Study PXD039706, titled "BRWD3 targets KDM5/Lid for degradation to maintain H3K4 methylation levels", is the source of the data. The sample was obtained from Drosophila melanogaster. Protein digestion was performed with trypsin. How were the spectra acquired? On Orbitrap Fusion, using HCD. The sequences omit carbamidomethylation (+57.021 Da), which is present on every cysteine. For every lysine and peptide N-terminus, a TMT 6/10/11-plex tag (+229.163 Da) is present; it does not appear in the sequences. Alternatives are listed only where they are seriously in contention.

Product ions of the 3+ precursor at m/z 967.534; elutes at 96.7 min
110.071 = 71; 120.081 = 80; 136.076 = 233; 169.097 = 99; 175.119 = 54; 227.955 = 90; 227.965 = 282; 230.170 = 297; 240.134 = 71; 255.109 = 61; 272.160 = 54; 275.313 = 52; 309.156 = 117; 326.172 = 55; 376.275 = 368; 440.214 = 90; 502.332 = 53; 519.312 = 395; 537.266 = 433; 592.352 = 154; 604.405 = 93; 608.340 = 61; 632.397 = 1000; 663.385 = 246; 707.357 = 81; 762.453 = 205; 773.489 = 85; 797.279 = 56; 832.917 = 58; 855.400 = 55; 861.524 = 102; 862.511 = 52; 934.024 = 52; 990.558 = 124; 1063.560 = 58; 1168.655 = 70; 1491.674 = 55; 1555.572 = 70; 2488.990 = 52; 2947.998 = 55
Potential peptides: {"AFAIPPNIDVLLCEQEVVATDK": "90%"}
PTMs: only the fixed ones
Elemental formula: C125[13C]8H216N28[15N]2O39S
Monoisotopic mass: 2899.5771 Da
Matched intensity: 67%
Cleavages seen: 9 of 21
Protein match: ATP-binding cassette sub-family F member 1 (Dmel\CG1703, Q9VYW4)
Organism: Drosophila melanogaster
Measured neutral mass: 2899.580 Da
Peaks accounted for:
110.071 = 71 <unknown>; 120.081 = 80 <imm. F>; 136.076 = 233 <unknown>; 169.097 = 99 <unknown>; 175.119 = 54 <unknown>; 227.955 = 90 <unknown>; 227.965 = 282 <unknown>; 230.170 = 297 <cleaved tag>; 240.134 = 71 <unknown>; 255.109 = 61 <unknown>; 272.160 = 54 <int VAT>; 275.313 = 52 <unknown>; 309.156 = 117 <int PPN>; 326.172 = 55 <unknown>; 376.275 = 368 <y1+>; 440.214 = 90 <int PNID>; 502.332 = 53 <unknown>; 519.312 = 395 <b3+>; 537.266 = 433 <int PPNID>; 592.352 = 154 <y3+>; 604.405 = 93 <a4+>; 608.340 = 61 <unknown>; 632.397 = 1000 <b4+>; 663.385 = 246 <y4+>; 707.357 = 81 <unknown>; 762.453 = 205 <y5+>; 773.489 = 85 <unknown>; 797.279 = 56 <unknown>; 832.917 = 58 <unknown>; 855.400 = 55 <unknown>; 861.524 = 102 <y6+>; 862.511 = 52 <unknown>; 934.024 = 52 <unknown>; 990.558 = 124 <y7+>; 1063.560 = 58 <unknown>; 1168.655 = 70 <b9+>; 1491.674 = 55 <unknown>; 1555.572 = 70 <unknown>; 2488.990 = 52 <unknown>; 2947.998 = 55 <unknown>